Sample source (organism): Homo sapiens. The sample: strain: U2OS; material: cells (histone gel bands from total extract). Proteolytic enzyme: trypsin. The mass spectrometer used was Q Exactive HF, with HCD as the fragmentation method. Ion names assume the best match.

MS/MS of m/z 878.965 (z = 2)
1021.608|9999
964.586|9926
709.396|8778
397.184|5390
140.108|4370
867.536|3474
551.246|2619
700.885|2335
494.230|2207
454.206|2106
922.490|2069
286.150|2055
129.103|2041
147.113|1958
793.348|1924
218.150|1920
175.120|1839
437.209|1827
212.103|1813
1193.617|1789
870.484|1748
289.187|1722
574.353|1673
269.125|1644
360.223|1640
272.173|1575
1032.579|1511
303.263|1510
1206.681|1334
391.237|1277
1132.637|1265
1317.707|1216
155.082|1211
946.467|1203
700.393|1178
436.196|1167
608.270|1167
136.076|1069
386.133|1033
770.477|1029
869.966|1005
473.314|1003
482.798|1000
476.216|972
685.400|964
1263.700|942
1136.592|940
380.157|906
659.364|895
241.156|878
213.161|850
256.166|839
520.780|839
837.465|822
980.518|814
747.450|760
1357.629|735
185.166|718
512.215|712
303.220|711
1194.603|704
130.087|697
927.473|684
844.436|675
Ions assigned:
y1+ +K	147.113
y2+ +A	218.150
y3+ +A	289.187
y4+ +A	360.223
y5+ +L	473.314
y6+ +T	574.353
y8+ +PV	770.477
y9+ +P	867.536
y10+ +P	964.586
y10++	482.798
y11+ +G	1021.608
y13+ +GQ	1206.681
y14+ +G	1263.700
y16++ +PG	709.396
b4+	437.209
b5+ +G	494.230
b6+ +G	551.246
b7+ +G	608.270
b9+ +QG	793.348
y1-H2O+	129.103
y1-NH3+	130.087
y12-NH3+	1132.637
y16-H2O++	700.393
y16-NH3++	700.885
b5-H2O+	476.216
precursor-H2O++	869.966
PG internal	155.082
PGG internal	212.103
LAA internal	256.166
PGGG internal	269.125
PPPV internal	391.237
PGGGQ internal	397.184
PGGGQG internal	454.206
Hits: {"[Gln->pyro-Glu]-QLDPGGGQGPPPVTLAAAK": "99%"}
Elemental formula: C78H125N21O25
Theoretical neutral mass: 1755.9155 Da
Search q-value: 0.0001
Precursor neutral mass: 1755.915 Da